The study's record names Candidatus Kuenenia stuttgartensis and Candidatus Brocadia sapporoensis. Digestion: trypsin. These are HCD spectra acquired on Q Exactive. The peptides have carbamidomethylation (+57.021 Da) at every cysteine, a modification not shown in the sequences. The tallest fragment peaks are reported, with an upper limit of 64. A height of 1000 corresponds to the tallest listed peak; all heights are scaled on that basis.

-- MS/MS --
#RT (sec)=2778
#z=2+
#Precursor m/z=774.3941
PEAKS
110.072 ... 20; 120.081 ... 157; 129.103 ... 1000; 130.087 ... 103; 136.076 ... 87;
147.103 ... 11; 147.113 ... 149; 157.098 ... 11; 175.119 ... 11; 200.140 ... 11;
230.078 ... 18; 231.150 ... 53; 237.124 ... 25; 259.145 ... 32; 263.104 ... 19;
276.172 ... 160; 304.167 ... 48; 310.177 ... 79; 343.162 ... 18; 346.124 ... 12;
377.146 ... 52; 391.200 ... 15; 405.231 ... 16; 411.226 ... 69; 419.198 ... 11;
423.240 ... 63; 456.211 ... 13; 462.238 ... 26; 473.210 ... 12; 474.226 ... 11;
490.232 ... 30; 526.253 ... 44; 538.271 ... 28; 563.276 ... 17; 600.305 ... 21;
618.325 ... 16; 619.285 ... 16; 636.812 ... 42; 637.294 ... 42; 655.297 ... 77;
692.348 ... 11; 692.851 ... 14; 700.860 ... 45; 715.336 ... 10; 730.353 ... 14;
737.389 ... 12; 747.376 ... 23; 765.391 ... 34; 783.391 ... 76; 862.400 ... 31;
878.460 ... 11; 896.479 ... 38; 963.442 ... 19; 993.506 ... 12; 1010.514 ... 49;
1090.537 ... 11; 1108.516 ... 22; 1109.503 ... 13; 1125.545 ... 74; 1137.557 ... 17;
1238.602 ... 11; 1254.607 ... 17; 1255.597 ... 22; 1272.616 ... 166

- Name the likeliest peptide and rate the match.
  FKFDNLKEDTYK
Estimated confidence: 99%
Alternative assignments: n/a

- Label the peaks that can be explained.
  {"147.113": "y1", "310.177": "y2", "411.226": "y3", "526.253": "y4", "655.297": "y5", "783.391": "y6", "896.479": "y7", "1010.514": "y8", "1125.545": "y9", "563.276": "y9++", "1272.616": "y10", "636.812": "y10++", "700.860": "y11++", "276.172": "b2", "423.240": "b3", "538.271": "b4", "765.391": "b6", "1137.557": "b9", "1238.602": "b10", "129.103": "y1-H2O", "130.087": "y1-NH3", "878.460": "y7-H2O", "1108.516": "y9-NH3", "1254.607": "y10-H2O", "1255.597": "y10-NH3", "692.348": "y11-NH3++", "259.145": "b2-NH3", "405.231": "b3-H2O", "230.078": "int. DN", "263.104": "int. FD", "343.162": "int. DNL", "346.124": "int. EDT", "377.146": "int. FDN", "391.200": "int. KFD", "490.232": "int. FDNL", "120.081": "Imm-F", "136.076": "Imm-Y", "692.851": "y11-NH3++ isotope"}

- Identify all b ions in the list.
  b2, b3, b4, b6, b9 and b10.

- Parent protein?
  Carboxypeptidase regulatory-like domain-containing protein (KSMBR1_3634, Q1Q0K9, Kuenenia stuttgartiensis), residues 89 to 100 (other genes whose proteins hold it: 1).

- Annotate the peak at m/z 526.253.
  Peak at m/z 526.253, assigned y4: the last 4 residues (DTYK), charge 1+.

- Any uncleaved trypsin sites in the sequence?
  Yes, 2: after K2 and K7.